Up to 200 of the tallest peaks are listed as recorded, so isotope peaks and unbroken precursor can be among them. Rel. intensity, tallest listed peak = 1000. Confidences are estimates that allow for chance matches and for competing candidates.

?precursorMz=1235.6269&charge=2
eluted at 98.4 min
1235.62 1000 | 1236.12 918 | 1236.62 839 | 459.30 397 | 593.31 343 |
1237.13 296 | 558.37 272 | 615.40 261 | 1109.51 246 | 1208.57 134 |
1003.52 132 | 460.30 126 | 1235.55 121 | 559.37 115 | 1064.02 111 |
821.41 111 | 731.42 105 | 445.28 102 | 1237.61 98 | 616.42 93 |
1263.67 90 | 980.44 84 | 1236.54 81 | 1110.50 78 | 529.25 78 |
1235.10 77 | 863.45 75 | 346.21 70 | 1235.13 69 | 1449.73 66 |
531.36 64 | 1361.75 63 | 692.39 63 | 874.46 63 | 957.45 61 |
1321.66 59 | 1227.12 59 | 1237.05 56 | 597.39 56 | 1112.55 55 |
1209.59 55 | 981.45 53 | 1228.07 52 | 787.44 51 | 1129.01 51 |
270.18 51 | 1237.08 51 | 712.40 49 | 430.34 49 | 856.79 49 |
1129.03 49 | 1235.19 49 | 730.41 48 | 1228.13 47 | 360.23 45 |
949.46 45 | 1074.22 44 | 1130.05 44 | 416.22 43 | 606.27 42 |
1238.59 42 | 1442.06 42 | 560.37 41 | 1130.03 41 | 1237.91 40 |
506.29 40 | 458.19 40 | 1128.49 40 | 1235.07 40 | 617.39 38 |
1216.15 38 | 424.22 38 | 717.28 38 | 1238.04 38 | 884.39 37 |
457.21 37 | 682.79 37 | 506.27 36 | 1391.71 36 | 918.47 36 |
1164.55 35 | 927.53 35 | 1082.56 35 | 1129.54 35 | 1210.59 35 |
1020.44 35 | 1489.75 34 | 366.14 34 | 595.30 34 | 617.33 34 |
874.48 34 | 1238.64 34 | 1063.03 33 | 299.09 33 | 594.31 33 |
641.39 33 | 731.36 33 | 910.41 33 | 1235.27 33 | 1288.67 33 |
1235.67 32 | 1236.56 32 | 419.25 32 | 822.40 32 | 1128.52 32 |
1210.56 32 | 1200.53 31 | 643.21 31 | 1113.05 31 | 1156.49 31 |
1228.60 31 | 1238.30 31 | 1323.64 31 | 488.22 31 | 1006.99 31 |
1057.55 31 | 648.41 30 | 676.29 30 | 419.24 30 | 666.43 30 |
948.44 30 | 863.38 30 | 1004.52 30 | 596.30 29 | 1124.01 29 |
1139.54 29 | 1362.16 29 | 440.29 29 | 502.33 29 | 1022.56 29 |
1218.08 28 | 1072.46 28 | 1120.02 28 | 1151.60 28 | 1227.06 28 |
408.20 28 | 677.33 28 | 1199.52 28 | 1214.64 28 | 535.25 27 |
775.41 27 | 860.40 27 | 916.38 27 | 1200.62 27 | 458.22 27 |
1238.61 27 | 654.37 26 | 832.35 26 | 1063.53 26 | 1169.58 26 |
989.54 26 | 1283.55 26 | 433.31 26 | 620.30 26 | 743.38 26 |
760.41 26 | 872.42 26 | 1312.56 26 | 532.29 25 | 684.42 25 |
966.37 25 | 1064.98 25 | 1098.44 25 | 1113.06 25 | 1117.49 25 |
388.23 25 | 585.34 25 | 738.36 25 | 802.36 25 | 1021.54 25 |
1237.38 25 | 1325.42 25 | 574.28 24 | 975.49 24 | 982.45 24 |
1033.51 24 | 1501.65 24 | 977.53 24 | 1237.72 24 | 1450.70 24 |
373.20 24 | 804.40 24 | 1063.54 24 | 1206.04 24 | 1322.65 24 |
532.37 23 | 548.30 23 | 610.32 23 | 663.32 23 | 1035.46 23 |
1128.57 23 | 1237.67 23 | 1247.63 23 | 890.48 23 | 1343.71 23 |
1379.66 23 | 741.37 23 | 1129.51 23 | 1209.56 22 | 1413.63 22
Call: VFVLVGDGSFQLVC(+57.02)QEVSSMLR 99%
Modified residues: carbamidomethylation on C14
Formula: C109H176N28O33S2
Calculated monoisotopic mass: 2469.2396 Da
Matched intensity: 51%
Cleavages seen: 17 of 21
Order not fixed by the main ion series: V1-F2, G6-D7, M20-R22
What each peak is:
270.18 internal LVG
346.21 b3
419.24 y3
459.30 b4
460.30 b4 iso1
506.27 y4
558.37 b5
559.37 b5 iso1
560.37 b5 iso2
593.31 y5
594.31 y5 iso1
692.39 y6
712.40 b7-H2O
730.41 b7
787.44 b8
804.40 y7-NH3
821.41 y7
874.46 b9
948.44 y17-NH3 2+
949.46 y8
1003.52 b10-H2O
1004.52 b10-H2O iso1
1021.54 b10
1063.03 y19 2+
1063.54 y19 2+ iso1
1109.51 y9
1110.50 y9 iso1
1112.55 y20 2+
1113.05 y20 2+ iso1
1113.06 y20 2+ iso1
1208.57 y10
1209.56 y10 iso1
1210.56 y10 iso2
1227.12 p-NH3 2+
1235.62 p 2+
1236.12 p 2+ iso1
1236.62 p 2+ iso2
1237.13 p 2+ iso3
1321.66 y11
1322.65 y11 iso1
1323.64 y11 iso2
1343.71 b13-H2O
1361.75 b13
1449.73 y12

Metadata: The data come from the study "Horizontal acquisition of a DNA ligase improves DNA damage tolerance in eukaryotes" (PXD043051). Organism of origin: Adineta vaga. Sample details: material: whole animal soluble protein extract. Cleavage enzyme: trypsin. Source instrument: timsTOF Pro.